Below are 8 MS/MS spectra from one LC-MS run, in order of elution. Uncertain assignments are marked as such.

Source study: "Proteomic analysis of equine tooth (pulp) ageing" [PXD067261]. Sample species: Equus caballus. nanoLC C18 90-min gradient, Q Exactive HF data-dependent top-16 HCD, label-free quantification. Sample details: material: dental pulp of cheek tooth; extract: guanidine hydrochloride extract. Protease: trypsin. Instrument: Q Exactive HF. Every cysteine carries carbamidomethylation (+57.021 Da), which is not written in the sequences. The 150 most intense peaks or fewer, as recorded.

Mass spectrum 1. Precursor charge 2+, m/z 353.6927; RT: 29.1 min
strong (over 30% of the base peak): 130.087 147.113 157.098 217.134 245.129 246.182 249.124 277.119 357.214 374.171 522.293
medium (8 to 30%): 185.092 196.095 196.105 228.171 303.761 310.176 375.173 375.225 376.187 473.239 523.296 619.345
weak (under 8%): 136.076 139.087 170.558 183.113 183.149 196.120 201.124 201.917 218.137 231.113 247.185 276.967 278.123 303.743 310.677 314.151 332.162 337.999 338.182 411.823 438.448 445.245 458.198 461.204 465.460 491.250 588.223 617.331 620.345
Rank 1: not identified

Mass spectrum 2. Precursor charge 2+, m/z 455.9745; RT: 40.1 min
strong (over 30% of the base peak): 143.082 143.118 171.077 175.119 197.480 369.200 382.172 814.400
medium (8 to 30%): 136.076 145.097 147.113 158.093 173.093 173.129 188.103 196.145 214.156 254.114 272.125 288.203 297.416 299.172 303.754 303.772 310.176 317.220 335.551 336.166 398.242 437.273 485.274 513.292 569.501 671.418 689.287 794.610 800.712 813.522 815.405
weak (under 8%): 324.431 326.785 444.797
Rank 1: unknown

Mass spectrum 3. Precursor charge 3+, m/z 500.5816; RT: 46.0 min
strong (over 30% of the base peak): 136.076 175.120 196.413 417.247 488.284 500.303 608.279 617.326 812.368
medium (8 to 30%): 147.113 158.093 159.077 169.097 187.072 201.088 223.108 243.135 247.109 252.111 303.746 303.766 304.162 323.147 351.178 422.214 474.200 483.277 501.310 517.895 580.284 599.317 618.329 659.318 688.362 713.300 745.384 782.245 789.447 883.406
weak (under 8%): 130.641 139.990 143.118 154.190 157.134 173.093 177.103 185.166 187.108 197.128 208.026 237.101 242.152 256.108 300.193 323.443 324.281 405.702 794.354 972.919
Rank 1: VGGHAGEFGAEALER (0.99)
Bonds covered: 10 of 14 | Order not shown by the fragments: V1-H4, G6-E7
Marked peaks: 175.120 = y1, 304.162 = y2, 417.247 = y3, 488.284 = y4, 617.326 = y5, 688.362 = y6, 745.384 = y7, 351.178 = b4, 422.214 = b5, 608.279 = b7, 812.368 = b9, 883.406 = b10, 158.093 = y1-NH3, 599.317 = y5-H2O, 794.354 = b9-H2O, 580.284 = a7, 159.077 = internal GE-CO, 173.093 = internal AE-CO, 187.072 = internal GE, 201.088 = internal AE, 243.135 = internal LE, 252.111 = internal GGH, 323.147 = internal GGHA, 618.329 = y5+i

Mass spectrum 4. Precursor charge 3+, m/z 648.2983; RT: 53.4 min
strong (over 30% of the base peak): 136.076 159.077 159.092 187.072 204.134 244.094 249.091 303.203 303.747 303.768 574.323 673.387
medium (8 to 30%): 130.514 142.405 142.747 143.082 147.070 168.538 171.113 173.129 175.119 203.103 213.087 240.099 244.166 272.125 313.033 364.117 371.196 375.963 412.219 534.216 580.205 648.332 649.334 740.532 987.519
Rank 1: M[Oxidation]TDSFTEQADQVAAEVGK (0.90)
Bonds covered: 7 of 17 | Order not shown by the fragments: M1-T2, S4-Q8, A9-Q11, A13-E15, G17-K18
Marked peaks: 204.134 = y2, 303.203 = y3, 574.323 = y6, 673.387 = y7, 987.519 = y10, 249.091 = b2, 364.117 = b3, 580.205 = b5-H2O, 272.125 = internal AAE, 371.196 = internal VAAE

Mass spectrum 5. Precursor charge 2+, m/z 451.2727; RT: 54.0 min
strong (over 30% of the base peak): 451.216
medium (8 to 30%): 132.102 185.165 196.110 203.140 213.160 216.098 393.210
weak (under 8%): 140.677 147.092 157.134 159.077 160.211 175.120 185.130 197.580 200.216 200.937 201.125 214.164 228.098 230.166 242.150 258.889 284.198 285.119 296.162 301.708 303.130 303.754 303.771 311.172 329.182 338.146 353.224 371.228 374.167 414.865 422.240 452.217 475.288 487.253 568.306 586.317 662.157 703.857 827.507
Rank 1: unassigned

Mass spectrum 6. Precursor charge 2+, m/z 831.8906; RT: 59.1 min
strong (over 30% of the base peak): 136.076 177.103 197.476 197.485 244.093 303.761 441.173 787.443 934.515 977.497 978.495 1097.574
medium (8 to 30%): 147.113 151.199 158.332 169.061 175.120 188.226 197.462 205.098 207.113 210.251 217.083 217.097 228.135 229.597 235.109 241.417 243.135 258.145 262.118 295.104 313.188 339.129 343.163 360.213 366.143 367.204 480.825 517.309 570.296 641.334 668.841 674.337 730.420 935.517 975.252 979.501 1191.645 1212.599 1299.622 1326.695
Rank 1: FSESDYFGNVLQTR (0.99)
Bonds covered: 9 of 13 | Order not shown by the fragments: F1-S2, N9-V10, L11-T13
Marked peaks: 175.120 = y1, 517.309 = y4, 730.420 = y6, 787.443 = y7, 934.515 = y8, 1097.574 = y9, 1212.599 = y10, 1299.622 = y11, 235.109 = b2, 217.097 = b2-H2O, 207.113 = a2, 136.076 = Y immonium, 935.517 = y8+i

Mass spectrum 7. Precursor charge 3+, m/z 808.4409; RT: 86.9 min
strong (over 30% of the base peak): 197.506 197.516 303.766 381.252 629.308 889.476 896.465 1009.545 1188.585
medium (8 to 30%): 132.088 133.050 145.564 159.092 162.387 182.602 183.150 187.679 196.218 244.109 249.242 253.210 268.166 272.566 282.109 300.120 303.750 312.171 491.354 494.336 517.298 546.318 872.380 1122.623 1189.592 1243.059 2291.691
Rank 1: SAGWNIPIGLLLPSDPFQEAVAK (0.90)
Bonds covered: 7 of 22 | Order not shown by the fragments: S1-I6, P7-G9, P13-D15, P16-Q18, E19-K23
Marked peaks: 517.298 = y5, 889.476 = y8, 1188.585 = y11, 629.308 = b6, 896.465 = b9, 1009.545 = b10, 1122.623 = b11, 268.166 = internal PIG, 282.109 = internal PSD-H2O, 300.120 = internal PSD, 381.252 = internal IPIG, 494.336 = internal PIGLL, 159.092 = W immonium, 1189.592 = y11+i

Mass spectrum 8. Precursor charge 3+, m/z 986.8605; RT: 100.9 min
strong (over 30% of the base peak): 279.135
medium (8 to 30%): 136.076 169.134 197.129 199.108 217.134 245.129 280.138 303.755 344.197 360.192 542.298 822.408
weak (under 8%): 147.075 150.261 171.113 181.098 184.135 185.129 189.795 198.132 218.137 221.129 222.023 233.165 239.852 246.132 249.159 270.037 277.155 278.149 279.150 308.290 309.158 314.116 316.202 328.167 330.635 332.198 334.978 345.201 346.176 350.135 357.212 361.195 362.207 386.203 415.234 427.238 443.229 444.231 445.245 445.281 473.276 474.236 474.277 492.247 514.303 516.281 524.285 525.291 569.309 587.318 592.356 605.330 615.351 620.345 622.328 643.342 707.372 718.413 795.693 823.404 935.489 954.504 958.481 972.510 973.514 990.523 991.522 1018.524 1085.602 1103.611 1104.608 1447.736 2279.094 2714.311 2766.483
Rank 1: none found